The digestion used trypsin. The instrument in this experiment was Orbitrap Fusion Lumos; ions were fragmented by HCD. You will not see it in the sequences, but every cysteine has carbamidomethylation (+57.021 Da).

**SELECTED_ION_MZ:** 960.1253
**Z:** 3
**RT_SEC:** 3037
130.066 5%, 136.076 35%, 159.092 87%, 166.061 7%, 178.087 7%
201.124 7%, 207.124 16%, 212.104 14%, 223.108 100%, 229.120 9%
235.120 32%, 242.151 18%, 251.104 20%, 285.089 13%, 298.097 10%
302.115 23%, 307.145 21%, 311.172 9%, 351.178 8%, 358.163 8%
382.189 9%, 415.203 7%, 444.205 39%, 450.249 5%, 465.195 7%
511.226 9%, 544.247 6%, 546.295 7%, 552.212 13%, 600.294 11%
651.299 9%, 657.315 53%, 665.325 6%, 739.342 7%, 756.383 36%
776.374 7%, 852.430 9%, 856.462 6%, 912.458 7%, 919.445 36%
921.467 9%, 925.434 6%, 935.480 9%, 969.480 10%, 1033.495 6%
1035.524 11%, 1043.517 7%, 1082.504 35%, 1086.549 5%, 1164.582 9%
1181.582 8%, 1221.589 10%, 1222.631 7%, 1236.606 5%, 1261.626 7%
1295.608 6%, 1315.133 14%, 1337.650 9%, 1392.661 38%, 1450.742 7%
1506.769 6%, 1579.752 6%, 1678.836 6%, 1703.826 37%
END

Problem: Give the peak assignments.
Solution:
- 307.15: y2 +CK
- 444.21: y3 +H
- 600.29: y5 +GV
- 657.32: y6 +G
- 756.38: y7 +V
- 919.45: y8 +Y
- 1082.50: y9 +Y
- 1181.58: y10 +V
- 1295.61: y11 +N
- 1392.66: y12 +P
- 1703.83: y15 +PTL
- 852.43: y15(2+)
- 969.48: y17(2+) +PH
- 1221.59: y21(2+)
- 251.10: b2 +SY
- 552.21: b4 +WD
- 739.34: y7-NH3
- 912.46: y16-NH3(2+)
- 223.11: a2
- 201.12: int. DL-CO
- 207.12: int. PH-CO
- 212.10: int. PN
- 229.12: int. DL
- 235.12: int. PH
- 298.10: int. HC
- 302.12: int. WD
- 311.17: int. PNV
- 351.18: int. GGVH
- 358.16: int. DLE
- 382.19: int. FPH
- 136.08: imm(Y)
- 159.09: imm(W)

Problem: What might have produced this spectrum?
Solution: SYWDLEFPHPTLPNVYYVGGVHCK
Assignment confidence: almost certain, 99%

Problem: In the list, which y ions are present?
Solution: y2, y3, y5, y6, y7, y8, y9, y10, y11, y12, y15, y17 and y21.

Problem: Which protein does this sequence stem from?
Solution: UDP-glucuronosyltransferase (Ugt2b36, Q3UEP4), residues 261 to 284.

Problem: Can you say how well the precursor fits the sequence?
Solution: Calculated m/z 960.1268 implies an error of -1.5 ppm.